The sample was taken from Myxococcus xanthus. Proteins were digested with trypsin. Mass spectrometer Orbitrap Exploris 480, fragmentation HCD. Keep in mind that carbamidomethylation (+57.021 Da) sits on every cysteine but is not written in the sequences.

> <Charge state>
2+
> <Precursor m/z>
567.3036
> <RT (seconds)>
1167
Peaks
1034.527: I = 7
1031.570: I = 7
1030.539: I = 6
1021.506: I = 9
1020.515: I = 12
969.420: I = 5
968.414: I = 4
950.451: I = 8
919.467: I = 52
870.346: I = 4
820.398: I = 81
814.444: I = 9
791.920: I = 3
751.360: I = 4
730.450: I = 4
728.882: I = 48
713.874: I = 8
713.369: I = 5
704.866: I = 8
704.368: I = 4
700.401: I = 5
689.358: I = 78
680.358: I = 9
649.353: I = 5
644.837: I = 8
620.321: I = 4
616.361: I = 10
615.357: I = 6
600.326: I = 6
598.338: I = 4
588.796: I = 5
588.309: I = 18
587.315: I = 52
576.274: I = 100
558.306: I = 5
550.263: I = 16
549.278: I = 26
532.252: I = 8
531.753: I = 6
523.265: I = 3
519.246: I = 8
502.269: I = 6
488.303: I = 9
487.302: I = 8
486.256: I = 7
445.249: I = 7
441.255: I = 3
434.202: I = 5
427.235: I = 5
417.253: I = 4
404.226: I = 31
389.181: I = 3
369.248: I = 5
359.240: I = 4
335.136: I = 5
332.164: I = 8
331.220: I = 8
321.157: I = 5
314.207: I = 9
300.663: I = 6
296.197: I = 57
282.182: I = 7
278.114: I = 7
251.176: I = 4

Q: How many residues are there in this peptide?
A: It has 11 residues.

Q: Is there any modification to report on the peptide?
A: Nope.

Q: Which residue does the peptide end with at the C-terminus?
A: It is arginine (R).

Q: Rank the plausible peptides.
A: LTVMLGDGTAR
Confidence: 99%

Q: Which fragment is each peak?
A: b3-H2O = 296.197, b3 = 314.207, internal TVM = 332.164, y4 = 404.226, a4 = 417.253, b4-H2O = 427.235, b4 = 445.249, y6 = 576.274, b6 = 615.357, y7 = 689.358, y8 = 820.398, y9 = 919.467, y10 = 1020.515
Likely interfering peptide: VGYNIPLSDR, charge 2, m/z 567.30; its peaks: b4 = 434.202, y5 = 587.315, y6 = 700.401, y7 = 814.444, y9 = 1034.527